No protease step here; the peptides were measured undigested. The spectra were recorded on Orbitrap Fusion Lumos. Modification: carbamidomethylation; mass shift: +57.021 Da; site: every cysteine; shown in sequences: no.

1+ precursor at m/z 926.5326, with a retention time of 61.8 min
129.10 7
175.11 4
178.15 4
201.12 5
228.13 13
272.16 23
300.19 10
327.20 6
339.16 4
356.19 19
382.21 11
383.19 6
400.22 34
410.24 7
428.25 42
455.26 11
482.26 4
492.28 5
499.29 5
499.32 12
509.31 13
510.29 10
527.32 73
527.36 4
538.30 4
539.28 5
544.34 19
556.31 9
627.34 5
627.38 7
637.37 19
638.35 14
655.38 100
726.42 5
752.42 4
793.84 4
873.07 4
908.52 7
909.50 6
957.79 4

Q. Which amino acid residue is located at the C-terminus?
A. That is valine (V).

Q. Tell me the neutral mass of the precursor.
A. Mass (neutral) 925.525 Da, computed as (m/z − 1.00728) × 1.

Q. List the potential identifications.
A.
1. SLVQVQPGV | high

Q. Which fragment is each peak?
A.
175.11 y2
201.12 b2
228.13 int(VQ)
272.16 y3
300.19 b3
327.20 int(VQV)
356.19 int(QVQ)
382.21 y4-H2O
383.19 y4-NH3
400.22 y4
410.24 b4-H2O
428.25 b4
455.26 int(VQVQ)
482.26 y5-NH3
499.29 y5
499.32 a5
509.31 b5-H2O
510.29 b5-NH3
527.32 b5
627.34 y6
627.38 a6
637.37 b6-H2O
638.35 b6-NH3
655.38 b6
726.42 y7
752.42 b7
908.52 prec-H2O
909.50 prec-NH3

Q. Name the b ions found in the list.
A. b2, b3, b4, b5, b6 and b7.

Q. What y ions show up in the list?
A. y2, y3, y4, y5, y6 and y7.